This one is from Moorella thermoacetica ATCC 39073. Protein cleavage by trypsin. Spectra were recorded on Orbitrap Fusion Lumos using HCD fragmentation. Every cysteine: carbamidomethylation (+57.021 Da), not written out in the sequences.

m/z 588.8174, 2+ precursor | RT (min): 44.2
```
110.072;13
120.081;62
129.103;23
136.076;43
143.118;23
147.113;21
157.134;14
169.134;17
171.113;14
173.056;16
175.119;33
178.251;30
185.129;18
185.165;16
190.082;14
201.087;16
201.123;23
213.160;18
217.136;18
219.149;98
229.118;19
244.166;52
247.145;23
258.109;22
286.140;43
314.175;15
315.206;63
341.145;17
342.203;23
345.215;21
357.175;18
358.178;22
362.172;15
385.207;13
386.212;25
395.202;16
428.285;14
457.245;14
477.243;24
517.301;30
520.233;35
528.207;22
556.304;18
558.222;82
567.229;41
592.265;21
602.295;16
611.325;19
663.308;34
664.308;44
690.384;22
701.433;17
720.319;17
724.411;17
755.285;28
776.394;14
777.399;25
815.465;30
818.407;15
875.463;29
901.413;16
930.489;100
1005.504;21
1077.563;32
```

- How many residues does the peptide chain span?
  11 residues in total.

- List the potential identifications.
  #1 VFDNLAATTPK, 99%

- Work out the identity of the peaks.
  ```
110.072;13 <unassigned>
120.081;62 <Imm-F>
129.103;23 <y1-H2O+>
136.076;43 <unassigned>
143.118;23 <unassigned>
147.113;21 <y1+>
157.134;14 <unassigned>
169.134;17 <unassigned>
171.113;14 <unassigned>
173.056;16 <unassigned>
175.119;33 <unassigned>
178.251;30 <unassigned>
185.129;18 <unassigned>
185.165;16 <unassigned>
190.082;14 <unassigned>
201.087;16 <unassigned>
201.123;23 <unassigned>
213.160;18 <unassigned>
217.136;18 <unassigned>
219.149;98 <a2+>
229.118;19 <unassigned>
244.166;52 <y2+>
247.145;23 <b2+>
258.109;22 <unassigned>
286.140;43 <unassigned>
314.175;15 <unassigned>
315.206;63 <unassigned>
341.145;17 <unassigned>
342.203;23 <unassigned>
345.215;21 <y3+>
357.175;18 <unassigned>
358.178;22 <unassigned>
362.172;15 <b3+>
385.207;13 <unassigned>
386.212;25 <unassigned>
395.202;16 <unassigned>
428.285;14 <unassigned>
457.245;14 <unassigned>
477.243;24 <unassigned>
517.301;30 <y5+>
520.233;35 <unassigned>
528.207;22 <unassigned>
556.304;18 <unassigned>
558.222;82 <unassigned>
567.229;41 <unassigned>
592.265;21 <unassigned>
602.295;16 <unassigned>
611.325;19 <unassigned>
663.308;34 <unassigned>
664.308;44 <unassigned>
690.384;22 <unassigned>
701.433;17 <unassigned>
720.319;17 <unassigned>
724.411;17 <unassigned>
755.285;28 <unassigned>
776.394;14 <unassigned>
777.399;25 <unassigned>
815.465;30 <y8+>
818.407;15 <unassigned>
875.463;29 <unassigned>
901.413;16 <unassigned>
930.489;100 <y9+>
1005.504;21 <unassigned>
1077.563;32 <y10+>
```

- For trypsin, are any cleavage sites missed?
  It has none.

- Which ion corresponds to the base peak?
  The ion observed at m/z 930.489 is y9+. It represents the last 9 residues (DNLAATTPK), charge 1+.